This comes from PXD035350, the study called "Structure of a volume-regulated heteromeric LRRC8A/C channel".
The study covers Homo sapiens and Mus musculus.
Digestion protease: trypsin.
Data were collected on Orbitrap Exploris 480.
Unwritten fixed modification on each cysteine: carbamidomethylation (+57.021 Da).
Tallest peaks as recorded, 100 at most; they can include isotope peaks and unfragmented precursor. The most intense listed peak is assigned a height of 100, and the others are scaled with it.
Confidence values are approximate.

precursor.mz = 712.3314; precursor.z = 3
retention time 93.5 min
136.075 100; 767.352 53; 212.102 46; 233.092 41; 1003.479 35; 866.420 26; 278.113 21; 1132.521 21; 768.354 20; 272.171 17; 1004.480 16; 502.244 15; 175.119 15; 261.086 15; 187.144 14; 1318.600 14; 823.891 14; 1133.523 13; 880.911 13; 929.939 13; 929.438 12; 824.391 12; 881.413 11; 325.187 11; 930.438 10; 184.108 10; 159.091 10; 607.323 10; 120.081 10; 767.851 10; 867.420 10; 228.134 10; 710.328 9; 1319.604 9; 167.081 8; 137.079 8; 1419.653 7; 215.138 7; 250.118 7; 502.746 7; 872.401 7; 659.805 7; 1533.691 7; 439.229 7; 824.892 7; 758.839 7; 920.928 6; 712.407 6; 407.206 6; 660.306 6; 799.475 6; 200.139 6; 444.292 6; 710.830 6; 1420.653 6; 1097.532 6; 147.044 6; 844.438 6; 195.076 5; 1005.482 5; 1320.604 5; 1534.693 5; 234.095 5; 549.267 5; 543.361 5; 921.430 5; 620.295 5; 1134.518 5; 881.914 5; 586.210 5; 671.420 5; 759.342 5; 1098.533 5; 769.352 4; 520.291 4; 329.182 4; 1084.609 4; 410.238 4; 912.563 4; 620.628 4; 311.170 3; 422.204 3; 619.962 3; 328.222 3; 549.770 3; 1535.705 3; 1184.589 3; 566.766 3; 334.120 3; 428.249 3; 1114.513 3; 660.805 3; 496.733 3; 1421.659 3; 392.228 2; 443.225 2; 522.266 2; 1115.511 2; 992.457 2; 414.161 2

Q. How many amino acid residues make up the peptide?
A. The peptide has 17 residues.

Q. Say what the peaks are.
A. 175.12 is y1, 407.21 is y3, 520.29 is y4, 607.32 is y5, 767.35 is y6, 866.42 is y7, 502.24 is y8^2+, 566.77 is y9^2+, 1318.60 is y10, 659.81 is y10^2+, 1419.65 is y11, 710.33 is y11^2+, 1533.69 is y12, 823.89 is y13^2+, 880.91 is y14^2+, 929.44 is y15^2+, 619.96 is y15^3+, 278.11 is b2, 758.84 is y12-17^2+, 872.40 is y14-17^2+, 920.93 is y15-17^2+, 261.09 is b2-17, 250.12 is a2, 184.11 is internal NP-28, 200.14 is internal NL-28, 212.10 is internal NP, 228.13 is internal NL, 311.17 is internal LNT-18, 325.19 is internal PNL, 329.18 is internal LNT, 439.23 is internal NPNL, 443.23 is internal NLNT, 136.08 is Imm-Y, 159.09 is Imm-W, 137.08 is Imm-Y iso1, 502.75 is y8^2+ iso1, 620.30 is y15^3+ iso1, 620.63 is y15^3+ iso2, 660.31 is y10^2+ iso1, 660.81 is y10^2+ iso2, 710.83 is y11^2+ iso1, 759.34 is y12-17^2+ iso1, 768.35 is y6 iso1, 769.35 is y6 iso2, 824.39 is y13^2+ iso1, 824.89 is y13^2+ iso2, 867.42 is y7 iso1, 881.41 is y14^2+ iso1, 881.91 is y14^2+ iso2, 921.43 is y15-17^2+ iso1, 929.94 is y15^2+ iso1, 930.44 is y15^2+ iso2, 1319.60 is y10 iso1, 1320.60 is y10 iso2, 1420.65 is y11 iso1, 1421.66 is y11 iso2, 1534.69 is y12 iso1, 1535.71 is y12 iso2

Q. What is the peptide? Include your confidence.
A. {"YNPNLNTWEHVCSLMTR": "almost certain, 99%"}